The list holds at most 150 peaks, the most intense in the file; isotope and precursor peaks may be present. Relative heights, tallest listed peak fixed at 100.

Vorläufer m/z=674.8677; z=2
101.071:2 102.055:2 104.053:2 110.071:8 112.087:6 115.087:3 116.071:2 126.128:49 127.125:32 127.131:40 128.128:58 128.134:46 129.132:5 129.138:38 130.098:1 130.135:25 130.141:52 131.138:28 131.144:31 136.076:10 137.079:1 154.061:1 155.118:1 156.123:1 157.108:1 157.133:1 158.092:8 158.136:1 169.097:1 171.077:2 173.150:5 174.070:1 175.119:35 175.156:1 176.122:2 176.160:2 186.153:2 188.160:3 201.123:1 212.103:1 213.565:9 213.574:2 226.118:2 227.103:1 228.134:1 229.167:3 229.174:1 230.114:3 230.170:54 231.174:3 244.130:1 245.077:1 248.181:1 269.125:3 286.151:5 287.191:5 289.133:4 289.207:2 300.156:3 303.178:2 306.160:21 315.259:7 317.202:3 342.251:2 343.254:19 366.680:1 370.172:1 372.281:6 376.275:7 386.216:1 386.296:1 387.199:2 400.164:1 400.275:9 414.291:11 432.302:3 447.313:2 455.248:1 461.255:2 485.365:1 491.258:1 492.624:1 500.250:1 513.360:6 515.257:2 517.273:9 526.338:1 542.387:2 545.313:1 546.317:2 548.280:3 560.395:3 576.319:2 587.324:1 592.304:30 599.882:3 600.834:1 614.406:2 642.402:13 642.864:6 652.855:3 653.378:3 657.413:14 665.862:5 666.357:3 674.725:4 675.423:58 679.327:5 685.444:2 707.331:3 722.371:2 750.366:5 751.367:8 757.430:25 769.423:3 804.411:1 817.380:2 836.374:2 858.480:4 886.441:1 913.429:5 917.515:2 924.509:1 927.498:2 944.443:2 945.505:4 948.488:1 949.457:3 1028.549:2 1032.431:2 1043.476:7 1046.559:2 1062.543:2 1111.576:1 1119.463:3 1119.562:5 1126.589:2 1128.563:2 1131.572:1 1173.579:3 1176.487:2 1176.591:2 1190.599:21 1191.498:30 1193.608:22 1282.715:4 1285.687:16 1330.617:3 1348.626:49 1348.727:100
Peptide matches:
* (tmt)-GLIEN(deam)TSTQR (99%)
Formula: C53[13C]4H98N15[15N]O21 | Calculated monoisotopic mass: 1347.7197 Da | Precursor error: +0.9 ppm | Matched intensity: 60% | Bond coverage: 9 of 9 | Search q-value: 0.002 | Protein match: Envoplakin (EVPL, Q92817) | Protein positions: 1886-1895 | Taxon: Homo sapiens | Order taken from the database: none
Assigned peaks:
101.071,immonium Q
102.055,immonium E
112.087,immonium R-NH3
126.128,reporter ion
127.125,reporter ion
127.131,reporter ion
128.128,reporter ion
128.134,reporter ion
129.132,reporter ion
129.138,reporter ion
130.135,reporter ion
130.141,reporter ion
131.138,reporter ion
131.144,reporter ion
157.108,y1-H2O
158.092,y1-NH3
175.119,y1
176.122,y1 13C
230.170,tag ion
231.174,tag ion 13C
286.151,y2-NH3
287.191,b1
303.178,y2
372.281,a2
386.216,y3-H2O
387.199,y3-NH3
400.275,b2
485.365,a3
491.258,y4
513.360,b3
592.304,y5
614.406,a4
642.402,b4
665.862,p-H2O++
707.331,y6
757.430,b5
836.374,y7
858.480,b6
917.515,a7
927.498,b7-H2O
945.505,b7
949.457,y8
1028.549,b8-H2O
1046.559,b8
1062.543,y9
1348.727,p

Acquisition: The sample derives from Homo sapiens. Sample conditions: material: esophageal biopsy; multiplexed: Barrett's esophagus, paired adjacent normal and non-Barrett's control biopsies. Protease used: trypsin. Instrument for these spectra: Q Exactive HF-X. The peak lists were processed by MaxQuant, which moves fragments of known charge to their 1+ m/z.